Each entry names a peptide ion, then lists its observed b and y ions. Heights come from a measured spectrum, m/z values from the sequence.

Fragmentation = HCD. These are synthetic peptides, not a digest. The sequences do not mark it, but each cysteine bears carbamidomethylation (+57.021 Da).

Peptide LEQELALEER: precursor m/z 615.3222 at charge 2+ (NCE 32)
175.1190 | 14 y1
243.1339 | 42 b2
304.1616 | 32 y2
365.7083 | 2 y6++
371.1925 | 23 b3
433.2041 | 34 y3
494.2589 | 4 y8++
500.2351 | 14 b4
546.2882 | 55 y4
613.3192 | 2 b5
617.3253 | 100 y5
684.3563 | 2 b6
730.4094 | 74 y6
859.4520 | 70 y7
987.5106 | 77 y8
1116.5531 | 13 y9

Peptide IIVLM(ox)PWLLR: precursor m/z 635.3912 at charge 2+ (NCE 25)
175.1190 | 6 y1
227.1754 | 83 b2
288.2030 | 5 y2
326.2438 | 43 b3
401.2871 | 3 y3
416.2309 | 14 y6++
439.3279 | 13 b4
472.7729 | 12 y7++
522.3071 | 33 y8++
578.8492 | 9 y9++
586.3633 | 16 b5
587.3664 | 6 y4
684.4191 | 100 y5
831.4545 | 42 y6
869.4954 | 1 b7
944.5386 | 43 y7
1043.6071 | 62 y8
1156.6910 | 3 y9

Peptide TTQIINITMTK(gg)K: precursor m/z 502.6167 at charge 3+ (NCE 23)
147.1128 | 13 y1
203.1026 | 29 b2
311.1731 | 10 y4++
331.1612 | 8 b3
361.6969 | 17 y5++
389.2507 | 11 y2
418.2390 | 4 y6++
444.2453 | 23 b4
475.2604 | 12 y7++
490.2984 | 42 y3
557.3293 | 16 b5
588.3445 | 10 y9++
621.3389 | 93 y4
652.3738 | 42 y10++
671.3723 | 48 b6
722.3865 | 100 y5
784.4564 | 24 b7
835.4706 | 13 y6
885.5040 | 6 b8
949.5135 | 11 y7

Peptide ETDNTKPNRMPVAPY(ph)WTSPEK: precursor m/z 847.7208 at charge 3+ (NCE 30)
147.1128 | 20 y1
231.0975 | 4 b2
276.1554 | 6 y2
346.1245 | 3 b3
373.2082 | 64 y3
460.1674 | 5 b4
460.2402 | 21 y4
528.7571 | 7 b9++
544.2285 | 46 y8++
561.2151 | 8 b5
561.2878 | 7 y5
579.7470 | 21 y9++
594.2773 | 7 b10++
642.8037 | 5 b11++
692.3379 | 17 b12++
727.8564 | 34 b13++
747.3672 | 8 y6
821.3784 | 17 y13++
878.3998 | 8 y14++
897.8976 | 7 b15++
926.9262 | 100 y15++
990.9737 | 24 y16++
1041.4976 | 12 y17++
1087.4496 | 71 y8
1098.5190 | 5 y18++
1156.0325 | 7 y19++
1158.4867 | 31 y9
1187.5474 | 6 b10
1354.6079 | 9 y11
1383.6686 | 7 b12
1454.7057 | 10 b13

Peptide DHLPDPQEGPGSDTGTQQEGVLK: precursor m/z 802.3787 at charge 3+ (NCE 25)
147.1128 | 33 y1
253.0931 | 33 b2
260.1969 | 22 y2
366.1772 | 56 b3
416.2867 | 22 y4
495.2198 | 11 b9++
530.7853 | 11 y10++
545.3293 | 11 y5
578.2569 | 56 b5
615.7729 | 11 b12++
673.3879 | 22 y6
708.8519 | 100 y14++
737.3626 | 67 y15++
902.4942 | 22 y8
914.4396 | 33 y18++
932.4108 | 56 b8
959.5156 | 56 y9
989.4323 | 56 b9
1060.5634 | 22 y10
1175.5902 | 22 y11